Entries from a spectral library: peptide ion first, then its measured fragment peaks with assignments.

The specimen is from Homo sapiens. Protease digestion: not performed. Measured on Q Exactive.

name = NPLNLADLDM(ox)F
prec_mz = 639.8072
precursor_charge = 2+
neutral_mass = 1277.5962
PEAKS
- peak 120.075 49
- peak 132.102 24
- peak 133.086 53
- peak 136.076 26
- peak 166.086 38 y1+
- peak 177.113 13
- peak 182.045 15
- peak 183.149 9
- peak 199.071 11
- peak 212.103 27 b2+
- peak 228.134 15 LN internal
- peak 229.118 20 DL internal
- peak 243.135 28
- peak 249.123 40 y2-CH4SO+
- peak 263.070 53 DM(ox) internal
- peak 291.133 9
- peak 307.177 25 b3-H2O+
- peak 308.159 28 b3-NH3+
- peak 313.122 47 y2+
- peak 325.187 63 b3+
- peak 344.144 14 DLD internal
- peak 346.139 10
- peak 364.150 16 y3-CH4SO+
- peak 367.207 12
- peak 376.150 14
- peak 422.204 29 b4-NH3+
- peak 428.148 10 y3+
- peak 438.274 13 PLNL internal
- peak 439.229 49 b4+
- peak 507.292 10
- peak 524.318 9 a5+
- peak 535.287 36 b5-NH3+
- peak 552.315 56 b5+
- peak 589.298 9
- peak 592.263 17 y5-CH4SO+
- peak 606.325 21 b6-NH3+
- peak 623.351 36 b6+
- peak 624.342 23
- peak 642.314 15
- peak 645.286 19
- peak 663.298 26 y6-CH4SO+
- peak 704.327 14
- peak 721.354 18 b7-NH3+
- peak 738.377 100 b7+
- peak 758.366 11
- peak 776.384 13 y7-CH4SO+
- peak 816.408 16
- peak 834.439 13 b8-NH3+
- peak 851.458 24 b8+
- peak 853.332 12
- peak 872.410 17
- peak 890.426 31 y8-CH4SO+
- peak 903.399 21
- peak 904.402 65
- peak 908.486 15
- peak 949.463 17 b9-NH3+
- peak 966.489 78 b9+
- peak 999.467 11
- peak 1000.457 12
- peak 1017.487 17
- peak 1018.479 18
- peak 1146.529 70
- peak 1162.531 10
- peak 1179.556 18
$$$$
Est. probability: 99%

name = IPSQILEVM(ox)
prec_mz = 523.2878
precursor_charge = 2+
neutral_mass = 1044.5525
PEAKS
- peak 120.078 32
- peak 121.084 3
- peak 129.102 3
- peak 132.102 9
- peak 136.076 9
- peak 149.027 8
- peak 165.055 3
- peak 166.053 100 y1+
- peak 166.086 23
- peak 182.081 6
- peak 183.149 12 a2+
- peak 185.092 4 PS internal
- peak 189.087 3
- peak 197.129 2
- peak 201.123 12 y2-CH4SO+
- peak 211.144 14 b2+
- peak 216.098 4 SQ internal
- peak 217.082 6
- peak 223.108 15
- peak 242.150 2 QI internal
- peak 243.133 7 LE internal
- peak 249.123 3
- peak 265.122 34 y2+
- peak 295.140 8 PSQ-H2O internal
- peak 312.156 3
- peak 313.151 29 PSQ internal
- peak 324.228 3
- peak 329.182 3 SQI internal
- peak 330.173 3
- peak 342.202 2 LEV internal
- peak 346.140 6
- peak 353.196 4
- peak 364.150 9
- peak 376.154 4 y3-H2O+
- peak 398.242 9 a4+
- peak 408.225 5 b4-H2O+
- peak 425.736 3
- peak 426.235 49 b4+
- peak 449.234 3
- peak 511.323 17 a5+
- peak 521.307 3 b5-H2O+
- peak 539.318 43 b5+
- peak 555.276 2
- peak 601.113 3
- peak 624.414 4
- peak 650.354 5
- peak 651.345 5
- peak 652.406 13 b6+
- peak 668.363 30 PSQILE internal
- peak 720.428 14
- peak 749.422 2
- peak 753.443 5
- peak 764.431 10
- peak 765.445 3
- peak 767.435 9
- peak 771.424 6 y7-CH4SO+
- peak 781.448 34 b7+
- peak 800.377 2
- peak 834.517 6
- peak 835.492 3
- peak 862.497 5 b8-H2O+
- peak 868.482 23 y8-CH4SO+
- peak 880.517 6 b8+
- peak 1099.451 2
$$$$
Est. probability: 99%